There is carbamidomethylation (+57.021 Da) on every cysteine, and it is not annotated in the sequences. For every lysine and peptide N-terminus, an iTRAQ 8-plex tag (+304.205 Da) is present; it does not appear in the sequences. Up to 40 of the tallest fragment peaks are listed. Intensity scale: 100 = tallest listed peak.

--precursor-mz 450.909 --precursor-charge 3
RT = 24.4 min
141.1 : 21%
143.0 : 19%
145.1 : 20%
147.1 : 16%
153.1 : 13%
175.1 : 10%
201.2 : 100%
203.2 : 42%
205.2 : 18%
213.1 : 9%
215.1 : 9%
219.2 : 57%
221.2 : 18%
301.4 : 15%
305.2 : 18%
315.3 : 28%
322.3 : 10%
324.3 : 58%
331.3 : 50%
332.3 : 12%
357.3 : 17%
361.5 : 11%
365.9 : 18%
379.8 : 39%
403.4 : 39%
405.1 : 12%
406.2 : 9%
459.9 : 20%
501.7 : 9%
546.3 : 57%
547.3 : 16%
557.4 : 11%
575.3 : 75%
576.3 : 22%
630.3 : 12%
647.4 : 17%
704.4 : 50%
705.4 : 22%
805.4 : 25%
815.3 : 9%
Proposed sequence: QLTEEDGVR
Assignment confidence: very strong, 99%
Also possible: none found
Mods: only the fixed ones | Intensity explained: 48% | Protein: Acetyl-CoA carboxylase 1 (Acaca, P11497) | Protein positions: 2276-2284 | Order not shown by the fragments: E5-D6, G7-V8
Fragment matches: 575.3 y5 | 324.3 b3(2+) | 546.3 b2 | 704.4 y6 | 331.3 y3 | 379.8 b4-H2O(2+) | 403.4 y7(2+) | 805.4 y7 | 576.3 y5 iso1 | 705.4 y6 iso1 | 459.9 y8(2+) | 647.4 b3 | 547.3 b2 iso1 | 175.1 y1

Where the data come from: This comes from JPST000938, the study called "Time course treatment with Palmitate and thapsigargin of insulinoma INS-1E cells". Sample source (organism): Rattus rattus. Sample conditions: material: INS-1E insulinoma cells; strain: INS-1E. Cleaved with trypsin. Spectra from LTQ Orbitrap Velos, fragmentation method CID. Fragments were measured at unit resolution, so match them within 0.5 m/z.